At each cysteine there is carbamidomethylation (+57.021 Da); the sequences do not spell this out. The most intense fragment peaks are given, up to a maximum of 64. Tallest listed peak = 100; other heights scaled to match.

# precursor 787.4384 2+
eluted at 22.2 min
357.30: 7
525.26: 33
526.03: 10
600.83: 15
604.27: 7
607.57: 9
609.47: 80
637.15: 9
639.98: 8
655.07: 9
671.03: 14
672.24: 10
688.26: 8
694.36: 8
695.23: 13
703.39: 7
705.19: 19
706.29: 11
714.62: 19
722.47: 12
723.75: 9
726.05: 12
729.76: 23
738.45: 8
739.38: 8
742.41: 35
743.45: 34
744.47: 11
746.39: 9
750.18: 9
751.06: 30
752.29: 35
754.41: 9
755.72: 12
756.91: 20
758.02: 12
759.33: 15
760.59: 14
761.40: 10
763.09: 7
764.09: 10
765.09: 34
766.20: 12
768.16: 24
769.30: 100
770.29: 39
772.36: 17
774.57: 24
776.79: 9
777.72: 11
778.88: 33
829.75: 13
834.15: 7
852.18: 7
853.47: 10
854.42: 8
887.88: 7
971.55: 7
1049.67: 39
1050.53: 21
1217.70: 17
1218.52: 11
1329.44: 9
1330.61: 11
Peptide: LAGDPAPVVNDIHKK 0.99
Molecular formula: C70H116N20O21; Error: -0.1 ppm; Matched intensity: 23%; Cleavages seen: 5 of 14; Observed mass: 1572.862 Da; Order not fixed by the main ion series: L1-D4, P5-A6, P7-V8, N10-K14
Matched peaks: 357.30 = b4 | 525.26 = y4 or b6 | 604.27 = b7-H2O | 609.47 = y11++ | 703.39 = b8-H2O | 714.62 = b14++ | 754.41 = y6 | 853.47 = y7 | 1049.67 = y9 | 1050.53 = y9 isotope | 1217.70 = y11 | 1218.52 = y11 isotope

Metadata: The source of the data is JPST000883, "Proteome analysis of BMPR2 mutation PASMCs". Biological source: Mus musculus. The sample: material: pulmonary artery smooth muscle cells; treatment: hypoxia. Enzymatic digestion was performed using trypsin. The data come from Orbitrap Fusion ETD. Fragment masses are of low resolution, good to about 0.5 m/z.